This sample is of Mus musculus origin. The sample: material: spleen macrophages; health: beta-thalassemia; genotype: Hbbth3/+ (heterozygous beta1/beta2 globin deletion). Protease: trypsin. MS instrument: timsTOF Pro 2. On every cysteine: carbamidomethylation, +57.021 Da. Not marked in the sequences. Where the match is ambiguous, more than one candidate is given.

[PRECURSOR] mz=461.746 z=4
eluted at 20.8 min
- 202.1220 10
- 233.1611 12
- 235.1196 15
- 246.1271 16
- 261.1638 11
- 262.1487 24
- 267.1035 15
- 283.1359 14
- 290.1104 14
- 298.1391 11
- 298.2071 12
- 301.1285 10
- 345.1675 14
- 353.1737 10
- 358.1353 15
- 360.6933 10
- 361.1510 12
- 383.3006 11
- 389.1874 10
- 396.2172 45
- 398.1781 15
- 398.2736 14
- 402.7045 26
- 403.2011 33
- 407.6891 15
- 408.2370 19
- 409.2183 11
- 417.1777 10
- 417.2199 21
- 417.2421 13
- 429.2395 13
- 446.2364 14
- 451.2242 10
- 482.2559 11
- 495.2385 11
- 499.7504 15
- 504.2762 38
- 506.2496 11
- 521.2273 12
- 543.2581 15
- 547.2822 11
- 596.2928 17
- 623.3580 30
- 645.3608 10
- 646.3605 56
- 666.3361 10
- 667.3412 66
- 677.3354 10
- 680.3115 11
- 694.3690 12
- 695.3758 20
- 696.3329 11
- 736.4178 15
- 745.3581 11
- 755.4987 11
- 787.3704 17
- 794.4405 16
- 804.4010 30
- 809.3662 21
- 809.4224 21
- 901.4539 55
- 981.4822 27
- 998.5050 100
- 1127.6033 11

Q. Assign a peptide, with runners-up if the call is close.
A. FIIQSEKPPHYLESR - high

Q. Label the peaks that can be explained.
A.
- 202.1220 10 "n/a"
- 233.1611 12 "a2"
- 235.1196 15 "n/a"
- 246.1271 16 "n/a"
- 261.1638 11 "b2"
- 262.1487 24 "y2"
- 267.1035 15 "n/a"
- 283.1359 14 "n/a"
- 290.1104 14 "n/a"
- 298.1391 11 "n/a"
- 298.2071 12 "n/a"
- 301.1285 10 "n/a"
- 345.1675 14 "n/a"
- 353.1737 10 "n/a"
- 358.1353 15 "n/a"
- 360.6933 10 "n/a"
- 361.1510 12 "n/a"
- 383.3006 11 "n/a"
- 389.1874 10 "n/a"
- 396.2172 45 "n/a"
- 398.1781 15 "n/a"
- 398.2736 14 "n/a"
- 402.7045 26 "y6 2+"
- 403.2011 33 "n/a"
- 407.6891 15 "n/a"
- 408.2370 19 "n/a"
- 409.2183 11 "n/a"
- 417.1777 10 "n/a"
- 417.2199 21 "n/a"
- 417.2421 13 "n/a"
- 429.2395 13 "n/a"
- 446.2364 14 "n/a"
- 451.2242 10 "y7 2+"
- 482.2559 11 "n/a"
- 495.2385 11 "internal-PPHY"
- 499.7504 15 "y8 2+"
- 504.2762 38 "y4"
- 506.2496 11 "n/a"
- 521.2273 12 "n/a"
- 543.2581 15 "internal-HYLE"
- 547.2822 11 "n/a"
- 596.2928 17 "n/a"
- 623.3580 30 "n/a"
- 645.3608 10 "n/a"
- 646.3605 56 "n/a"
- 666.3361 10 "n/a"
- 667.3412 66 "y5"
- 677.3354 10 "n/a"
- 680.3115 11 "n/a"
- 694.3690 12 "n/a"
- 695.3758 20 "n/a"
- 696.3329 11 "n/a"
- 736.4178 15 "n/a"
- 745.3581 11 "n/a"
- 755.4987 11 "n/a"
- 787.3704 17 "y6-NH3"
- 794.4405 16 "n/a"
- 804.4010 30 "y6"
- 809.3662 21 "n/a"
- 809.4224 21 "n/a"
- 901.4539 55 "y7"
- 981.4822 27 "y8-NH3"
- 998.5050 100 "y8"
- 1127.6033 11 "n/a"

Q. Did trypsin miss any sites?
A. The peptide contains none.